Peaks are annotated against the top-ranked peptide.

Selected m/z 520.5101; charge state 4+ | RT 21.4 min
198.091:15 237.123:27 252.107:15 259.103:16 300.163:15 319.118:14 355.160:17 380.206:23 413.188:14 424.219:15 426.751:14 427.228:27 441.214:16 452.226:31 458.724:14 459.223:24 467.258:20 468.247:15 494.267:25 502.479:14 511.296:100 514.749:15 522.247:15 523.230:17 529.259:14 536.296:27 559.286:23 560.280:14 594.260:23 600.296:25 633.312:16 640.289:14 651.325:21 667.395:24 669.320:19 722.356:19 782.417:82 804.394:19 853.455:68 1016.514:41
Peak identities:
511.296 y4
667.395 y6 +GV
782.417 y7 +D
853.455 y8 +A
427.228 y8²⁺
1016.514 y9 +Y
559.286 y10²⁺ +T
804.394 b7
494.267 y4-NH3
259.103 b2-NH3
640.289 b12-H2O²⁺
252.107 HN internal
380.206 HNK internal
Likeliest peptide: FQDKLGDASTYADGVHNKL (highly likely, 90%)
Modified residues: none; Formula: C91H139N25O31; Error: +2.1 ppm; Matched intensity: 49%; Organism: Mus musculus; Neutral mass: 2078.011 Da

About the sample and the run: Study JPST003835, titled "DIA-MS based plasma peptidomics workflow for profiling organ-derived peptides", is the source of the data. Derived from Mus musculus. The sample: material: kidney; extract: endogenous peptide extract. Sample preparation did not include digestion with a protease. Instrument of acquisition: timsTOF HT.